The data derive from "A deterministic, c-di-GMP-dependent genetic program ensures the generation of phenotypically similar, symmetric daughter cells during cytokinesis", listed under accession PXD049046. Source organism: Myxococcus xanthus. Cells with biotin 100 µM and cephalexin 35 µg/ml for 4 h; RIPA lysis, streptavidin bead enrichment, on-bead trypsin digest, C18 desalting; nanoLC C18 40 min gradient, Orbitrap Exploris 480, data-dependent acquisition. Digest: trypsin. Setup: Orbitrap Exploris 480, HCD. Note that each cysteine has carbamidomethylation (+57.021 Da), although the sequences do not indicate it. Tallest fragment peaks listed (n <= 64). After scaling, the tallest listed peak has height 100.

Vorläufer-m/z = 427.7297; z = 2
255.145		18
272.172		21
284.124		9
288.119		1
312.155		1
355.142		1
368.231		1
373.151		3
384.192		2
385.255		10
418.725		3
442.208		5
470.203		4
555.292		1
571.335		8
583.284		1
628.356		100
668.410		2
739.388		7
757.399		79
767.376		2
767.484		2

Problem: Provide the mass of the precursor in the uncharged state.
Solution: A neutral mass of 853.445 Da follows from (m/z − 1.00728) × 2.

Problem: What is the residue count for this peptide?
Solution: The peptide has 7 residues.

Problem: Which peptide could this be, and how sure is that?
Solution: PEGWIPR
How sure: near certain

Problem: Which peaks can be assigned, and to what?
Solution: 255.145 [y_2-NH3]; 272.172 [y_2]; 284.124 [b_3]; 355.142 [int. EGW-H2O]; 368.231 [y_3-NH3]; 373.151 [int. EGW]; 385.255 [y_3]; 418.725 [parent-H2O++]; 442.208 [a_4]; 470.203 [b_4]; 555.292 [a_5]; 571.335 [y_4]; 583.284 [b_5]; 628.356 [y_5]; 739.388 [y_6-H2O]; 757.399 [y_6]